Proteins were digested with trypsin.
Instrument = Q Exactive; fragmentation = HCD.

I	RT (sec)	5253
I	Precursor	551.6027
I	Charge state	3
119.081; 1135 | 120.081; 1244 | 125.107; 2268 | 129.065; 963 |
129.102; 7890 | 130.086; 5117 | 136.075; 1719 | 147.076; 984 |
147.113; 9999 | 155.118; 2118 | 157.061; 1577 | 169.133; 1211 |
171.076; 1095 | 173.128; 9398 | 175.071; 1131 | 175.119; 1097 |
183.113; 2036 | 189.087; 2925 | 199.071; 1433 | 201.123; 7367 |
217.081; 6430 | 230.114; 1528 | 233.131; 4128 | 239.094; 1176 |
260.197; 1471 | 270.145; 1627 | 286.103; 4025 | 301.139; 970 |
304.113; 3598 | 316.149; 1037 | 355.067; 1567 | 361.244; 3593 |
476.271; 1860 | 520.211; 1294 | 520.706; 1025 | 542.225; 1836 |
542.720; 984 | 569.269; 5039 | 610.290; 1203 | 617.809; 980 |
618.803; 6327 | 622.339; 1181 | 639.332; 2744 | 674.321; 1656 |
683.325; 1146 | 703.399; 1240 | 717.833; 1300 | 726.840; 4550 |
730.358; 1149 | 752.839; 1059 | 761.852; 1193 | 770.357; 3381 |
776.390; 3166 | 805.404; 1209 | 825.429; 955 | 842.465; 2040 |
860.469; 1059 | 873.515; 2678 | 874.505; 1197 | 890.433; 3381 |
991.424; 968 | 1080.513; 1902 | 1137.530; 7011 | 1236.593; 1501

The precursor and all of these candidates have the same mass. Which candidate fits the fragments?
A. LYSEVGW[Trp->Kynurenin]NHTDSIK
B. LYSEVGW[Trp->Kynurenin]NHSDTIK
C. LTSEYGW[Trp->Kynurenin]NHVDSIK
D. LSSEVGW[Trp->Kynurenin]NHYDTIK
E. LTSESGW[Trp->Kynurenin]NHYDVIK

Option D: LSSEVGW[Trp->Kynurenin]NHYDTIK.

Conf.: 0.90
Peak assignments: y1-H2O (129.102); y1-NH3 (130.086); Imm-Y (136.075); int. SS-CO (147.076); y1 (147.113); int. SS-H2O (157.061); a2 (173.128); int. SS (175.071); b2-H2O (183.113); int. SE-CO (189.087); int. SE-H2O (199.071); b2 (201.123); int. SE (217.081); y2 (260.197); b3-H2O (270.145); int. SSE-H2O (286.103); int. SSE (304.113); int. SEV (316.149); y3 (361.244); y4 (476.271); y9 2+ (569.269); y10-NH3 2+ (610.290); y10 2+ (618.803); y5 (639.332); y11-H2O 2+ (674.321); y11 2+ (683.325); y12-H2O 2+ (717.833); y12 2+ (726.840); y13 2+ (770.357); y6 (776.390); y7 (890.433); y8 (1080.513); y9 (1137.530); y10 (1236.593)